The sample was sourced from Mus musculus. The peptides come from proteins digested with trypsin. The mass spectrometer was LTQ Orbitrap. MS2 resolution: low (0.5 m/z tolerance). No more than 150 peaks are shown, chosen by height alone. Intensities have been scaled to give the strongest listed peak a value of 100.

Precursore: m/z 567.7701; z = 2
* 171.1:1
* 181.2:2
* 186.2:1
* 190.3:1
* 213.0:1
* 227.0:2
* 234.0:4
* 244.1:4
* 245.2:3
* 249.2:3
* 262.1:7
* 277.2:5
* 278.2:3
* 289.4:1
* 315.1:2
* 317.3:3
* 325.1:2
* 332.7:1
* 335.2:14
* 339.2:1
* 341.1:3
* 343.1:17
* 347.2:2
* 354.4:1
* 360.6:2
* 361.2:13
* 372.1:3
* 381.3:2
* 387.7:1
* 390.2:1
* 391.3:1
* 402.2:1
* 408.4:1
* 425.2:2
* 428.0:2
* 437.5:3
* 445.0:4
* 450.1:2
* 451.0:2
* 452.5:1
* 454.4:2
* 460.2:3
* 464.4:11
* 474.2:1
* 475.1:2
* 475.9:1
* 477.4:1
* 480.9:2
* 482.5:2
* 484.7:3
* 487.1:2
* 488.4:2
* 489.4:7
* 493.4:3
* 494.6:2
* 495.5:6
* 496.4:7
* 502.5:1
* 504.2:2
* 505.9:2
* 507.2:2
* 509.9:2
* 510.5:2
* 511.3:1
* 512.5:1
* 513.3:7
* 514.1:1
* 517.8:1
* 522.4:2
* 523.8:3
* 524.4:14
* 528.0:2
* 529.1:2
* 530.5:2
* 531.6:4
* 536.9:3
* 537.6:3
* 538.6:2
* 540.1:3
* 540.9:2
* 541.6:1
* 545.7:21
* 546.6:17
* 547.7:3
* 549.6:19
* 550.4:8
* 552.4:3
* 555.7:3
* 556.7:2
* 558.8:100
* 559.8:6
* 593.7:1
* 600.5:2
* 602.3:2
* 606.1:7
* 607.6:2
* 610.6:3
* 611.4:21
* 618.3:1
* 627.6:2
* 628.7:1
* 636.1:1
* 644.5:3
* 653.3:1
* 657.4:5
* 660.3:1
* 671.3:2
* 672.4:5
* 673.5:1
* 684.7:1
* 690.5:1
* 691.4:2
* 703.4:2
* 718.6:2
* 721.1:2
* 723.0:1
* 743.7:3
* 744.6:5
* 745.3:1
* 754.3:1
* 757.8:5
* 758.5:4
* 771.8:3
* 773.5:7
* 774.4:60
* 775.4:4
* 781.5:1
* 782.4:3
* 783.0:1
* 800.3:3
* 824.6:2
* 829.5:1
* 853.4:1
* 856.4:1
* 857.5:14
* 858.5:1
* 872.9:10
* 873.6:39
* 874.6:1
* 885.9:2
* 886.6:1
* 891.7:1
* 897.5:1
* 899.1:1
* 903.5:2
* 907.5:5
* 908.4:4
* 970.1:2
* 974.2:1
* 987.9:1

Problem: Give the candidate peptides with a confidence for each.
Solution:
1. C[Carbamidomethyl]TVYFEGPR[Label:13C(6)]: near certain

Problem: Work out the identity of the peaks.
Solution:
ion	m/z
b2-H2O	244.1
b2	262.1
y3-H2O	317.3
y3	335.2
b3-H2O	343.1
b3	361.2
y4	464.4
b4	524.4
precursor-H2O(2+)	558.8
y5	611.4
y6	774.4
y6 iso1	775.4
b6-H2O	782.4
b6	800.3
b7	857.5
b7 iso1	858.5
y7	873.6
y7 iso1	874.6

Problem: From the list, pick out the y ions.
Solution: y3, y4, y5, y6 and y7.